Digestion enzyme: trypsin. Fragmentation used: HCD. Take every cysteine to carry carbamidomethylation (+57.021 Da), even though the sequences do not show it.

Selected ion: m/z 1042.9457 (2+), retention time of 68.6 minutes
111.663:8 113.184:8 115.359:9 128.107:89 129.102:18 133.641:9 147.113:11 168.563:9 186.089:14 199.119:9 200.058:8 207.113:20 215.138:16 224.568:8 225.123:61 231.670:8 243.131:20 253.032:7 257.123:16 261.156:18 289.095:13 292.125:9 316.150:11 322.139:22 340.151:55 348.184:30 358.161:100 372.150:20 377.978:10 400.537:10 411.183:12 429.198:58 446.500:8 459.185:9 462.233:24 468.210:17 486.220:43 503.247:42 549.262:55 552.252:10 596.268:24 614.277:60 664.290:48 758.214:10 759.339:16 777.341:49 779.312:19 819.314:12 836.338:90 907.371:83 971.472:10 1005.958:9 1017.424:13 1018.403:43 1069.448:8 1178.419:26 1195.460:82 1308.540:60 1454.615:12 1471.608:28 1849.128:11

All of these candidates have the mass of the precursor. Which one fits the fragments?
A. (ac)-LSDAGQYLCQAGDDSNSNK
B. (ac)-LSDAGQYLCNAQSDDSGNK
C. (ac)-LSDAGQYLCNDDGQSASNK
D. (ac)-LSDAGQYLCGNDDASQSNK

Candidate A, (ac)-LSDAGQYLCQAGDDSNSNK. The counts of b and y ions that match are 18 for A, 11 for B, 12 for C and 12 for D.

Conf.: confident, 99%
Peak assignments: {"128.107": "a_1", "129.102": "y_1-H2O", "147.113": "y_1", "186.089": "int. GQ", "215.138": "a_2", "225.123": "b_2-H2O", "243.131": "b_2", "257.123": "int. AGQ", "261.156": "y_2", "289.095": "int. CQ", "340.151": "b_3-H2O", "348.184": "y_3", "358.161": "b_3", "372.150": "int. DAGQ", "411.183": "b_4-H2O", "429.198": "b_4", "462.233": "y_4", "468.210": "b_5-H2O", "486.220": "b_5", "549.262": "y_5", "596.268": "b_6-H2O", "614.277": "b_6", "664.290": "y_6", "777.341": "b_7", "779.312": "y_7", "819.314": "y_8-NH3", "836.338": "y_8", "907.371": "y_9", "1017.424": "y_10-H2O", "1018.403": "y_10-NH3", "1195.460": "y_11", "1308.540": "y_12", "1471.608": "y_13"}